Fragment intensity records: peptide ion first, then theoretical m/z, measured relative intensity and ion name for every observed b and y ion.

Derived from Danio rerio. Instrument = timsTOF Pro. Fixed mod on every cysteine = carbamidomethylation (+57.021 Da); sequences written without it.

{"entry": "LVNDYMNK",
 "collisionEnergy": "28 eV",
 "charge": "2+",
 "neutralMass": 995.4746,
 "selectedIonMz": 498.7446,
 "mz": [883.398, 784.329, 736.333, 670.286, 605.293, 555.260, 442.230, 392.196, 327.203, 261.156, 213.160],
 "RelativeIntensity": [0.62, 0.73, 0.50, 0.42, 0.72, 1.00, 0.30, 0.80, 0.15, 0.52, 0.55],
 "label": ["y7+", "y6+", "b6+", "y5+", "b5+", "y4+", "b4+", "y3+", "b3+", "y2+", "b2+"]}

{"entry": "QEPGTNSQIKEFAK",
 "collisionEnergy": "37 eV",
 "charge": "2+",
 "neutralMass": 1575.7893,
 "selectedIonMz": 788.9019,
 "mz": [1165.621, 1064.573, 950.531, 863.499, 842.364, 735.440, 627.273, 622.356, 513.230, 494.261, 412.183, 365.218, 258.108],
 "RelativeIntensity": [0.26, 0.72, 0.91, 0.70, 0.65, 0.81, 1.00, 0.76, 0.17, 0.98, 0.19, 0.94, 0.83],
 "label": ["y10+", "y9+", "y8+", "y7+", "b8+", "y6+", "b6+", "y5+", "b5+", "y4+", "b4+", "y3+", "b2+"]}

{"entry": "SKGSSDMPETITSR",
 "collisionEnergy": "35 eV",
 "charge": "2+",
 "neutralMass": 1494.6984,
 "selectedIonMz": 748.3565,
 "mz": [1280.579, 1234.562, 1223.557, 1136.525, 1049.493, 934.466, 919.383, 803.426, 706.373, 693.287, 577.330, 562.247, 476.283, 447.220, 363.199, 360.188, 273.156, 216.134],
 "RelativeIntensity": [0.32, 0.11, 0.14, 0.14, 0.48, 0.51, 0.27, 0.56, 0.36, 0.48, 0.67, 1.00, 0.90, 0.57, 0.88, 0.56, 0.32, 0.26],
 "label": ["y12+", "b12+", "y11+", "y10+", "y9+", "y8+", "b9+", "y7+", "y6+", "b7+", "y5+", "b6+", "y4+", "b5+", "y3+", "b4+", "b3+", "b2+"]}

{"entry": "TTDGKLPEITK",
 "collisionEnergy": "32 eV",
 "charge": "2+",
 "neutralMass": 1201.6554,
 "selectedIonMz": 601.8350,
 "mz": [1101.615, 1056.557, 1000.567, 955.509, 885.540, 842.425, 828.519, 713.383, 700.424, 616.330, 587.340, 503.246, 490.287, 375.151, 361.245, 318.130, 248.160, 203.103],
 "RelativeIntensity": [0.05, 0.10, 0.22, 0.33, 0.34, 0.27, 0.13, 0.09, 1.00, 0.23, 0.55, 0.40, 0.15, 0.17, 0.36, 0.24, 0.20, 0.28],
 "label": ["y10+", "b10+", "y9+", "b9+", "y8+", "b8+", "y7+", "b7+", "y6+", "b6+", "y5+", "b5+", "y4+", "b4+", "y3+", "b3+", "y2+", "b2+"]}

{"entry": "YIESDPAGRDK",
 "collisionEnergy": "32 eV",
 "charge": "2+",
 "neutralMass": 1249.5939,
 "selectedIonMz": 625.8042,
 "mz": [1104.496, 1087.538, 974.454, 845.411, 833.368, 758.379, 705.309, 643.352, 608.256, 546.299, 493.229, 475.262, 418.241, 406.197, 277.155],
 "RelativeIntensity": [0.05, 0.06, 0.61, 0.39, 0.06, 0.19, 0.11, 1.00, 0.12, 0.13, 0.09, 0.15, 0.13, 0.09, 0.13],
 "label": ["b10+", "y10+", "y9+", "y8+", "b8+", "y7+", "b6+", "y6+", "b5+", "y5+", "b4+", "y4+", "y3+", "b3+", "b2+"]}

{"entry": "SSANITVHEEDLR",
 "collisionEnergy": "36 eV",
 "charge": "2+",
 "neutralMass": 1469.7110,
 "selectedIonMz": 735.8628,
 "mz": [1296.654, 1225.617, 1183.523, 1111.574, 998.490, 939.453, 897.442, 810.410, 798.374, 673.352, 661.315, 574.283, 532.273, 473.235, 403.230, 360.151, 288.203, 246.108],
 "RelativeIntensity": [0.07, 0.43, 0.12, 0.22, 0.50, 0.06, 0.20, 0.31, 0.72, 0.07, 0.25, 0.21, 0.78, 0.22, 0.62, 1.00, 0.54, 0.24],
 "label": ["y11+", "y10+", "b11+", "y9+", "y8+", "b9+", "y7+", "b8+", "y6+", "b7+", "y5+", "b6+", "y4+", "b5+", "y3+", "b4+", "y2+", "b3+"]}

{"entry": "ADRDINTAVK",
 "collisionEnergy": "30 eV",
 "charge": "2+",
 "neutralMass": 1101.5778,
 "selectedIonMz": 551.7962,
 "mz": [956.480, 857.411, 786.374, 760.420, 685.326, 645.393, 571.283, 532.309, 458.199, 418.266, 343.172, 317.218, 246.181],
 "RelativeIntensity": [0.36, 0.64, 1.00, 0.20, 0.27, 0.19, 0.24, 0.28, 0.49, 0.21, 0.27, 0.22, 0.36],
 "label": ["b9+", "b8+", "b7+", "y7+", "b6+", "y6+", "b5+", "y5+", "b4+", "y4+", "b3+", "y3+", "y2+"]}

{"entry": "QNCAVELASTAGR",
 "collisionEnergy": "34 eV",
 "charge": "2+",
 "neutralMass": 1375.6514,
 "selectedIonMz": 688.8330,
 "mz": [1134.557, 903.489, 886.409, 804.421, 675.378, 573.245, 562.294, 491.257, 404.225],
 "RelativeIntensity": [0.16, 0.39, 0.08, 0.17, 0.55, 0.30, 0.36, 1.00, 0.16],
 "label": ["y11+", "y9+", "b8+", "y8+", "y7+", "b5+", "y6+", "y5+", "y4+"]}

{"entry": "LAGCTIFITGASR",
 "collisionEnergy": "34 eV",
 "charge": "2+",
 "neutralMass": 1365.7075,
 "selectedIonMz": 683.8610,
 "mz": [1182.594, 1125.572, 977.512, 965.541, 864.494, 763.381, 751.410, 616.312, 604.341, 503.228, 491.257, 402.181, 390.210, 333.188, 242.150, 185.128],
 "RelativeIntensity": [0.44, 0.25, 0.26, 0.51, 0.31, 0.13, 1.00, 0.22, 0.90, 0.46, 0.59, 0.39, 0.67, 0.59, 0.35, 0.47],
 "label": ["y11+", "y10+", "b9+", "y9+", "y8+", "b7+", "y7+", "b6+", "y6+", "b5+", "y5+", "b4+", "y4+", "y3+", "b3+", "b2+"]}

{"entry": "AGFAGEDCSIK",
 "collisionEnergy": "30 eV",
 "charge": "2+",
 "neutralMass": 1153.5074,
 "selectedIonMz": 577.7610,
 "mz": [1083.478, 1026.456, 895.325, 879.388, 808.351, 751.329, 622.286, 533.235, 507.260, 347.229, 347.171, 276.134],
 "RelativeIntensity": [0.12, 0.11, 0.07, 0.28, 1.00, 0.08, 0.43, 0.19, 0.11, 0.14, 0.10, 0.33],
 "label": ["y10+", "y9+", "b9+", "y8+", "y7+", "y6+", "y5+", "b6+", "y4+", "y3+", "b4+", "b3+"]}